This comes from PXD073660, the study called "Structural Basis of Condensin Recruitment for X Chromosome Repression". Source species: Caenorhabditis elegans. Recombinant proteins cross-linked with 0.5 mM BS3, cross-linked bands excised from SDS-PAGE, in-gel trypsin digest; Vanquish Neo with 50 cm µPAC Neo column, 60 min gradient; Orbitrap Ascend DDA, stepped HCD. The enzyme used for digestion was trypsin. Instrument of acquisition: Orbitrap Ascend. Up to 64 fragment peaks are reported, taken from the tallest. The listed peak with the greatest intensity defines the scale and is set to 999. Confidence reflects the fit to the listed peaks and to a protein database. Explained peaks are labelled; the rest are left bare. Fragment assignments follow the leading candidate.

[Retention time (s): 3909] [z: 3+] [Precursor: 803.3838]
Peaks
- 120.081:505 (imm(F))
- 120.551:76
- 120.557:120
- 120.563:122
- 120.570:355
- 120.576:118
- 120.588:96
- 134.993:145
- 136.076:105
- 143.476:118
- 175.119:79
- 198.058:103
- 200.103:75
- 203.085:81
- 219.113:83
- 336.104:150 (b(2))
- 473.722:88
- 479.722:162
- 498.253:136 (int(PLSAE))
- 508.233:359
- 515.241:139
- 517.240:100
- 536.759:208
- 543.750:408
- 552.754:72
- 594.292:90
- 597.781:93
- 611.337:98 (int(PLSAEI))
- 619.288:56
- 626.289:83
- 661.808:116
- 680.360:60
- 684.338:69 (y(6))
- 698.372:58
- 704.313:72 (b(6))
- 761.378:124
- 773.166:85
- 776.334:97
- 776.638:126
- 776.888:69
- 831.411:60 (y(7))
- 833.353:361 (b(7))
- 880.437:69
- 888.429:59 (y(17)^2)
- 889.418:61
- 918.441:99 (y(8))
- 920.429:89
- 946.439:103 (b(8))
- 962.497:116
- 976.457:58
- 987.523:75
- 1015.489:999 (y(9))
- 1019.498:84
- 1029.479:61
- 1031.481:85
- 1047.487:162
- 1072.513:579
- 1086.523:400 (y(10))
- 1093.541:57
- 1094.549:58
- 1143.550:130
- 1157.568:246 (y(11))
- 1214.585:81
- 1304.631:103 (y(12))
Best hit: (+57.02)-MM(+15.99)PLSAEISAFAAPSFFSAMTK - very weak; alternatively (+57.02)-M(+15.99)MPLSAEISAFAAPSFFSAMTK - very weak; alternatively M(+15.99)M(+57.02)PLSAEISAFAAPSFFSAMTK - very weak
The doubt is over which residue is modified.